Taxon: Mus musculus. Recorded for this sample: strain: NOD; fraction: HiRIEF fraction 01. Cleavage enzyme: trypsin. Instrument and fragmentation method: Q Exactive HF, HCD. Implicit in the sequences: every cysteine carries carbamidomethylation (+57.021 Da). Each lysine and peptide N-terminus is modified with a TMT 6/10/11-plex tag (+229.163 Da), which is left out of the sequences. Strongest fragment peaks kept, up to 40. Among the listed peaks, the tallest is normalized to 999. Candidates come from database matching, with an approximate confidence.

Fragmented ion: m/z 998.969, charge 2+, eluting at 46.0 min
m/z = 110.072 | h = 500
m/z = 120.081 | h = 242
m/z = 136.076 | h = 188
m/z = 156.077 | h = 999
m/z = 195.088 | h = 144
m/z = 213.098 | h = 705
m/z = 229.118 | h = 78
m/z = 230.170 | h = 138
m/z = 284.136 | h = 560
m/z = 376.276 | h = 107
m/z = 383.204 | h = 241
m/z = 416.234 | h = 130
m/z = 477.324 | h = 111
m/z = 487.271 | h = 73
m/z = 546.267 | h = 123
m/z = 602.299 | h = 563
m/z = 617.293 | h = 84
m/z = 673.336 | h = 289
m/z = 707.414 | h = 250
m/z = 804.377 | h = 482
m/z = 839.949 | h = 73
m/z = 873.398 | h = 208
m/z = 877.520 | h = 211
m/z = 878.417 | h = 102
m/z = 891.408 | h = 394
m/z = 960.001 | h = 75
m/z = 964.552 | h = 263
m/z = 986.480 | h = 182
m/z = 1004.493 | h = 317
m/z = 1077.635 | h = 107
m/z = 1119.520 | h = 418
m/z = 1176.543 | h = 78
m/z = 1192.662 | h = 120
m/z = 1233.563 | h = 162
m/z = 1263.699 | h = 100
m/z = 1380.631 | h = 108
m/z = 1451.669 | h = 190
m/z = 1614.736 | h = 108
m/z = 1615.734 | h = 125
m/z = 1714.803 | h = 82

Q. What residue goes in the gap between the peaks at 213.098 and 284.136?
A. The two peaks differ by 71.038; this matches alanine (A), residue mass 71.037.

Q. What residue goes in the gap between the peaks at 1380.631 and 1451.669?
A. A residue mass of 71.037, that of alanine (A), matches the observed gap of 71.038.

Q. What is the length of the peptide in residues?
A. Peptide length = 18 residues.

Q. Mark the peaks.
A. y1 156.077, y2 213.098, y3 284.136, y4 383.204, y5 546.267, y9 878.417, b2 416.234, b3 487.271, b4 602.299, b5 673.336, b6 804.377, b7 891.408, b8 1004.493, b9 1119.520, b10 1176.543, b11 1233.563, b12 1380.631, b13 1451.669, b14 1614.736, y2-H2O 195.088, b7-H2O 873.398, b8-H2O 986.480, internal-LD 229.118, Imm-H 110.072, Imm-F 120.081, Imm-Y 136.076, cleaved tag 230.170, b14 iso1 1615.734

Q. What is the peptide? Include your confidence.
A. GEADAMSLDGGFAYVAGH (confident, 99%)